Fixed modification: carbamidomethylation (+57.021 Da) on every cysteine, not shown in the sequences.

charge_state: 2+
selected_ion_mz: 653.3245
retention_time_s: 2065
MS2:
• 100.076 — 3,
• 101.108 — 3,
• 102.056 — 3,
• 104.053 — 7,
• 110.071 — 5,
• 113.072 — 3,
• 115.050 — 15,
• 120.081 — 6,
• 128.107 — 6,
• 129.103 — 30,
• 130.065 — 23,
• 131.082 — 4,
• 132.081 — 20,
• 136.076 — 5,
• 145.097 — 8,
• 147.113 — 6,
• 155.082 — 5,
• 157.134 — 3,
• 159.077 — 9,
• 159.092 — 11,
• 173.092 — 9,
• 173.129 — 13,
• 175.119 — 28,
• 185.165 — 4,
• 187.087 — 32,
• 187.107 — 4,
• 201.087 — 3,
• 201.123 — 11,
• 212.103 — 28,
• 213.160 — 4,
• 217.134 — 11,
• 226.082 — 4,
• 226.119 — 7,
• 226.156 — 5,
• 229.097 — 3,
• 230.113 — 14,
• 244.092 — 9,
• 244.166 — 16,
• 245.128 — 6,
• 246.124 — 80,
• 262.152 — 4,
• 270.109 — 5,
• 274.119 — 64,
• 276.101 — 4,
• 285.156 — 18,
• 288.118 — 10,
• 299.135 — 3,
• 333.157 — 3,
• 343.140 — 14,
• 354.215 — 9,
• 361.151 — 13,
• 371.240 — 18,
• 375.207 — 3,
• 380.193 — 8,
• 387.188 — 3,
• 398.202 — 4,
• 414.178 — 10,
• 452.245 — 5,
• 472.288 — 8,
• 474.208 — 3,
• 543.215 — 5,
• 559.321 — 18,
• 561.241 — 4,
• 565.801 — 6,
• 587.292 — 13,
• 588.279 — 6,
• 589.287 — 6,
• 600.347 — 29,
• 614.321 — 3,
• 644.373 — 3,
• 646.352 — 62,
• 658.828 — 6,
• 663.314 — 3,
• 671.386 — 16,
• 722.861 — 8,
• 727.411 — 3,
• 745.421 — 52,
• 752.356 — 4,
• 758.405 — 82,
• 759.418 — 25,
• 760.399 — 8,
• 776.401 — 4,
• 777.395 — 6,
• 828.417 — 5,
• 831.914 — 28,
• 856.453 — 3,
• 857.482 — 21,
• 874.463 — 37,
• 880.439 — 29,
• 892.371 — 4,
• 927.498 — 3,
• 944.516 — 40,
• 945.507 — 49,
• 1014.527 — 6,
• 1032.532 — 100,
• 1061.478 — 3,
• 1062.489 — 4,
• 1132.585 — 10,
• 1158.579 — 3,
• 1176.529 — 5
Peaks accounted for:
175.119 → y(1) +R
371.240 → y(3) +PV
472.288 → y(4) +T
559.321 → y(5) +S
646.352 → y(6) +S
745.421 → y(7) +V
874.463 → y(8) +E
945.507 → y(9) +A
1032.532 → y(10) +S
274.119 → b(2) +SW
361.151 → b(3) +S
354.215 → y(3)-NH3
727.411 → y(7)-H2O
856.453 → y(8)-H2O
927.498 → y(9)-H2O
1014.527 → y(10)-H2O
343.140 → b(3)-H2O
414.178 → b(4)-H2O
543.215 → b(5)-H2O
246.124 → a(2)
333.157 → a(3)
131.082 → int(SA-CO)
159.077 → int(SA)
173.092 → int(AE-CO)
187.107 → int(VS)
201.087 → int(AE)
270.109 → int(SAE-H2O)
288.118 → int(SAE)
387.188 → int(SAEV)
102.056 → E immonium
159.092 → W immonium
Best hit: SWSAEVSSTPVR
Est. probability: 99%
PTMs: none; Precursor mass error: -1.2 ppm; Matched intensity: 46%; From protein: Acetyltransferase (Partial match) (FRAAL0373, Q0RTP9); Residues: 182-193; Neutral mass: 1304.634 Da; Residues the ladder does not order: S1-W2, P10-V11

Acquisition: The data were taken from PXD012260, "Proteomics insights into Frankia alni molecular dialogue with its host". Species sampled: Frankia alni ACN14a. Sample conditions: strain: ACN14a. Proteolysis was carried out with trypsin. These spectra were measured on Q Exactive.